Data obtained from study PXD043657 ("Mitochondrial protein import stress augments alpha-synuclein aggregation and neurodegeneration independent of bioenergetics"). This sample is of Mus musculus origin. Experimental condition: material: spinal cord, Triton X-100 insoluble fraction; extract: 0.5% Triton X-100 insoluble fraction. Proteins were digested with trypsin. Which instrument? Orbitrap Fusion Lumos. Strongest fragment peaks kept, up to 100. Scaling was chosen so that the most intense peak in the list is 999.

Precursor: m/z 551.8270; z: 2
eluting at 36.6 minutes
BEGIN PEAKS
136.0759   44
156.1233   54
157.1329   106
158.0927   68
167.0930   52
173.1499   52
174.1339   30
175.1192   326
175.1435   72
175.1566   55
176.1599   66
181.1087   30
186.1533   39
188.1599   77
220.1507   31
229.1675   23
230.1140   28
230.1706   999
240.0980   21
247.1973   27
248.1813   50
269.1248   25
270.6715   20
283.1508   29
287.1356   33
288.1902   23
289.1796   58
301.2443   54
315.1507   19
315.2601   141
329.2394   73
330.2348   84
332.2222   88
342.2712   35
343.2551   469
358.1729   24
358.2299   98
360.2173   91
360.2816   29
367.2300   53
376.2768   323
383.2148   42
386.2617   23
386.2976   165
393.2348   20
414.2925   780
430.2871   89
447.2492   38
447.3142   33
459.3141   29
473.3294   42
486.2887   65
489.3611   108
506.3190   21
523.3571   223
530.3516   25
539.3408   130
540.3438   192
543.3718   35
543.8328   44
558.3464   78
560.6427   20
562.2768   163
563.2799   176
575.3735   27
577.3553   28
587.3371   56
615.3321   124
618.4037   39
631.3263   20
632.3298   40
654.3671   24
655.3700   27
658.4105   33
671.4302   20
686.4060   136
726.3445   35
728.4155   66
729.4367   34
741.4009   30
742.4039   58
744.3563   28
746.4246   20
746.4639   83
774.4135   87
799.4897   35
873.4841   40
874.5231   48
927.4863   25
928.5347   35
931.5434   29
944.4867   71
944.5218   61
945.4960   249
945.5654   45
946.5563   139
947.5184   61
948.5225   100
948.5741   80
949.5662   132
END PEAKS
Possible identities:
- [+229.1629]-VTQQLER (prob. 90%)
PTMs: a TMT 6/10/11-plex tag on the N-terminus
Theoretical neutral mass: 1101.6345 Da
Precursor error: +4.5 ppm
Intensity explained: 24%
Cleavages seen: 6 of 6
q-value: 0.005
Source protein: Charged multivesicular body protein 6 (Chmp6, P0C0A3)
Position in protein: 37-43
Taxon: Mus musculus
Order not shown by the fragments: none
Annotated peaks:
y(1)-NH3 158.0927
y(1) 175.1192
intact tag 230.1706
y(2)-NH3 287.1356
a(1) 301.2443
b(1) 329.2394
b(2) 430.2871
a(3) 530.3516
b(3) 558.3464
a(4) 658.4105
b(4) 686.4060
y(6) 774.4135
b(5) 799.4897
b(6) 928.5347